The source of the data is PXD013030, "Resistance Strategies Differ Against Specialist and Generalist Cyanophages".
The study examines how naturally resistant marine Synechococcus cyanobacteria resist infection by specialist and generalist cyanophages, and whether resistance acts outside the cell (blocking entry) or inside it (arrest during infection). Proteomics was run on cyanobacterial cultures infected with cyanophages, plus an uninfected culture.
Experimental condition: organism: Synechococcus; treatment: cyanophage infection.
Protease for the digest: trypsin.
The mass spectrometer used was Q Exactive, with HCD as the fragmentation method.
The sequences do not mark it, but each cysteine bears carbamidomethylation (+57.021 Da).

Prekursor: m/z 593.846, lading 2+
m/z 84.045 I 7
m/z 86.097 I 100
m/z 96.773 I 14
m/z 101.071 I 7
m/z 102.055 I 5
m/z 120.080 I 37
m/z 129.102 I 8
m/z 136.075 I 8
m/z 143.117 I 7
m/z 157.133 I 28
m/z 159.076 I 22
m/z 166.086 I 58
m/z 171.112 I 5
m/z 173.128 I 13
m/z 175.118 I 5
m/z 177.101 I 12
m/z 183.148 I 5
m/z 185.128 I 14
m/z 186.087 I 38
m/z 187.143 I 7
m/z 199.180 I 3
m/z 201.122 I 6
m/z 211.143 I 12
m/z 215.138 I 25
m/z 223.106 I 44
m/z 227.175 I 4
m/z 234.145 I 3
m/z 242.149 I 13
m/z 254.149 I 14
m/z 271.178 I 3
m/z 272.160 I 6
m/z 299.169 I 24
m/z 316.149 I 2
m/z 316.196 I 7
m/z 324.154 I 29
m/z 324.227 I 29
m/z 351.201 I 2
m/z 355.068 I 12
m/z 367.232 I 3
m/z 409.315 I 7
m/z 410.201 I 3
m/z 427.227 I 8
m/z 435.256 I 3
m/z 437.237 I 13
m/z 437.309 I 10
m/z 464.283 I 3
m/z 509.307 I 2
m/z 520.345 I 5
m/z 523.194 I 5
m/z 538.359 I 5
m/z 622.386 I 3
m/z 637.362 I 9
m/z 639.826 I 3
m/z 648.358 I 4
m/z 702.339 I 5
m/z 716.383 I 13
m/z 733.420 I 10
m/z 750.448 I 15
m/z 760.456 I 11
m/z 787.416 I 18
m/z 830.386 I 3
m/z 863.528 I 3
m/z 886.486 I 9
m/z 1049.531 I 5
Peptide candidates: {"ANLQPLLITGF": "99%"}
PTMs: none; Formula: C56H91N13O15; Bonds covered: 8 of 10; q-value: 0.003; Peptide ends: one end was not made by the enzyme; Order not fixed by the main ion series: A1-N2, P5-L6
Peak labels: immonium Q-NH3 at 84.045; immonium L/I at 86.097; immonium Q at 101.071; immonium F at 120.080; int(TG) at 159.076; y1 at 166.086; int(PL-CO) at 183.148; b2 at 186.087; int(IT-CO) at 187.143; int(LL-CO) at 199.180; int(PL) at 211.143; int(IT) at 215.138; y2 at 223.106; int(LL) at 227.175; int(LQ) at 242.149; int(ITG-H2O) at 254.149; a3 at 271.178; int(ITG) at 272.160; b3 at 299.169; y3 at 324.154; int(PLL) at 324.227; b4-NH3 at 410.201; b4 at 427.227; y4 at 437.237; int(PLLI) at 437.309; int(PLLIT) at 538.359; b6 at 637.362; b7-NH3 at 733.420; b7 at 750.448; y7 at 760.456; b8 at 863.528